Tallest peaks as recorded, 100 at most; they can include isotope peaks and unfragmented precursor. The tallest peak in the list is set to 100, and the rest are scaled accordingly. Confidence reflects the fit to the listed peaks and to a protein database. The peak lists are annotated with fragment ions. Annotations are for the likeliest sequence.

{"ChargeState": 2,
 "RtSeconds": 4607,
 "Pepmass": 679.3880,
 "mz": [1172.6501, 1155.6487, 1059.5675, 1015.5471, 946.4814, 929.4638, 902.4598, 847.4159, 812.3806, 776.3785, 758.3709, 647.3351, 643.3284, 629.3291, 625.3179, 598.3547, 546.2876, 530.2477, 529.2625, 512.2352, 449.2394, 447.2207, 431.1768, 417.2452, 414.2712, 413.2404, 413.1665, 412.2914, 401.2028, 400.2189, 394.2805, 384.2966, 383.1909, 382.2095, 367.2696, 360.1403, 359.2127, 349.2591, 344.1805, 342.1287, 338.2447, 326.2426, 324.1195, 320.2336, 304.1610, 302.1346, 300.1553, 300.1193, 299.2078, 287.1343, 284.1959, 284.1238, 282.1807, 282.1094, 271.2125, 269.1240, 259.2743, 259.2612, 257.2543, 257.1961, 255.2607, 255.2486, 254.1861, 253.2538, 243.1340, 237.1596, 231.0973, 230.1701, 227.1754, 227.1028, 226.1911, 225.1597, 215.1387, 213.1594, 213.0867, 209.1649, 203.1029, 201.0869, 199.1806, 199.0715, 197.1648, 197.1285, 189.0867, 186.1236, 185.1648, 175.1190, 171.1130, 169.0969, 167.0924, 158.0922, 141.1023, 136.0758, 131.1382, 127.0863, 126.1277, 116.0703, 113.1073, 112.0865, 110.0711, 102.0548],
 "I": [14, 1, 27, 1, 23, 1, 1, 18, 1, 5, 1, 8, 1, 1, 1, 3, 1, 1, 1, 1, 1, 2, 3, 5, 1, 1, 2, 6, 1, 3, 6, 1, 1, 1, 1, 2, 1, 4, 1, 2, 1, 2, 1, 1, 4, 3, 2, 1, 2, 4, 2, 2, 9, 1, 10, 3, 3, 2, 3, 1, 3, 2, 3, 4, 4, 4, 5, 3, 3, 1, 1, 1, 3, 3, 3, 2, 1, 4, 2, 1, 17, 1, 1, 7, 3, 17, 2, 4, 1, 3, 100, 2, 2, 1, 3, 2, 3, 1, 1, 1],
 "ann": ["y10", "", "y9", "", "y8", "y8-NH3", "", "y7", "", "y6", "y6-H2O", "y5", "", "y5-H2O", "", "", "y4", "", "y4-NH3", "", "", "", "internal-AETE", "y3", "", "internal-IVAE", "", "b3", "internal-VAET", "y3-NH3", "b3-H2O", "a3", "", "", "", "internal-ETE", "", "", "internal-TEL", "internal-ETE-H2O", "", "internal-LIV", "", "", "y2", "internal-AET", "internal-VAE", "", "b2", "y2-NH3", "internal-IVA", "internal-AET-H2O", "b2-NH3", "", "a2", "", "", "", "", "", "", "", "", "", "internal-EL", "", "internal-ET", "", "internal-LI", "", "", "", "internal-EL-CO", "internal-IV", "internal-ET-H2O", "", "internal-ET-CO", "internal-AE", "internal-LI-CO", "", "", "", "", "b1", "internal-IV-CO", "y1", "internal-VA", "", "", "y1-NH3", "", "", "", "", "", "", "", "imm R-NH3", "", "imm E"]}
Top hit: [Carbamidomethyl]-KLIVAETELER (leaning, 80%); or K[Carbamidomethyl]LIVAETELER (doubtful, 10%)
The fragments leave the site open.
Measured neutral mass: 1356.761 Da

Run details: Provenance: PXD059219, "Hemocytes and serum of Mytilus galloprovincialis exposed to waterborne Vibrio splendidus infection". Sample organism: Mytilus galloprovincialis. Sample details: run type: fraction series; material: hemocytes; tmt mix: 5 control and 5 Vibrio splendidus infected pools; fraction: high pH fraction 1. The sample was digested using trypsin. The data come from LTQ Orbitrap Elite.